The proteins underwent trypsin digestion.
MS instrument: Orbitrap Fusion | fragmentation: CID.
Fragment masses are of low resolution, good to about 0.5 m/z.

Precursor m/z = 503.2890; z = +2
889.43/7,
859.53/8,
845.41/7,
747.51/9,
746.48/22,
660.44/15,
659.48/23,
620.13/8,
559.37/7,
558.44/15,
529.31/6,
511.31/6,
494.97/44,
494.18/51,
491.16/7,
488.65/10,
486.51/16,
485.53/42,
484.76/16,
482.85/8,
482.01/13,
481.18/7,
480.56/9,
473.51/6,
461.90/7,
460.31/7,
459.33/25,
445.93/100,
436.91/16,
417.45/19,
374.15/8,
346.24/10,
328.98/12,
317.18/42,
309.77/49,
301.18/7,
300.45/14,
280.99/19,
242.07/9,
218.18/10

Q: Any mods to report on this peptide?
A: No modification to report.

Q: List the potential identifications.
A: DGSSTVLKAK 99%

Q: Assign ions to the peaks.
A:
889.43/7 ?,
859.53/8 b9,
845.41/7 ?,
747.51/9 y7 isotope,
746.48/22 y7,
660.44/15 ?,
659.48/23 y6,
620.13/8 ?,
559.37/7 y5 isotope,
558.44/15 y5,
529.31/6 b6-H2O,
511.31/6 ?,
494.97/44 ?,
494.18/51 parent-H2O 2+,
491.16/7 ?,
488.65/10 ?,
486.51/16 ?,
485.53/42 ?,
484.76/16 ?,
482.85/8 ?,
482.01/13 ?,
481.18/7 ?,
480.56/9 ?,
473.51/6 ?,
461.90/7 ?,
460.31/7 y4 isotope,
459.33/25 y4,
445.93/100 y9 2+,
436.91/16 y9-H2O 2+,
417.45/19 y8 2+,
374.15/8 ?,
346.24/10 y3,
328.98/12 b4-H2O,
317.18/42 ?,
309.77/49 ?,
301.18/7 ?,
300.45/14 ?,
280.99/19 ?,
242.07/9 b3-H2O,
218.18/10 y2

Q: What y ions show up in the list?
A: y2, y3, y4, y5, y6, y7, y8 and y9.

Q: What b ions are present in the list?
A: b9.

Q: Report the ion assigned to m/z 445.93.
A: m/z 445.93 represents y9 2+, namely the last 9 residues (GSSTVLKAK), charge 2+.